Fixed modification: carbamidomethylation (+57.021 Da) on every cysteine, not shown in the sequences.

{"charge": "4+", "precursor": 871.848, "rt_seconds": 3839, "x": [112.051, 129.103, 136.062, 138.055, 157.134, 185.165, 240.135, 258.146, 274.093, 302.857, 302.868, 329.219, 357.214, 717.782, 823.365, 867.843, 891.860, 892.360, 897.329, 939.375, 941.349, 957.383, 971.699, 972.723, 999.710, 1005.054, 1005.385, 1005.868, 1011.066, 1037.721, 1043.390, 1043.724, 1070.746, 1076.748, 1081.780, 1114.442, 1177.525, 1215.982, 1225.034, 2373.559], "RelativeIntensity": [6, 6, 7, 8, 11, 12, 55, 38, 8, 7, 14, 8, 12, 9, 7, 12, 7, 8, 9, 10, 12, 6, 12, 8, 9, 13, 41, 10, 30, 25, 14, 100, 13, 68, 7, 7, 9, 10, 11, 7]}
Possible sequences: {"GSIVDTEEEKEEEESDEDFAHHS[+79.9663]DNEQNR": "90%"}
Mods: phosphorylation on S23
Calculated monoisotopic mass: 3483.3496 Da
Cleavages seen: 5 of 28
Observed mass: 3483.363 Da
Annotated peaks: 240.135 -> b3-H2O | 258.146 -> b3 | 329.219 -> a4 | 357.214 -> b4 | 717.782 -> y11++ | 891.860 -> y15-H3PO4++ | 892.360 -> y15-H3PO4++ isotope | 897.329 -> y14++ | 1005.054 -> y24+++ | 1005.385 -> y24+++ isotope | 1043.390 -> y25+++

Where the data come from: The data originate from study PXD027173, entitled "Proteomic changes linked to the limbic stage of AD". Species of origin: Homo sapiens. Sample details: material: brain tissue, entorhinal cortex; clinical group: Alzheimer's disease (Braak stage III-IV); extract: Fe(III)-IMAC phosphopeptide enrichment. The protease here was trypsin. Instrument: Q Exactive HF (fragmentation by HCD).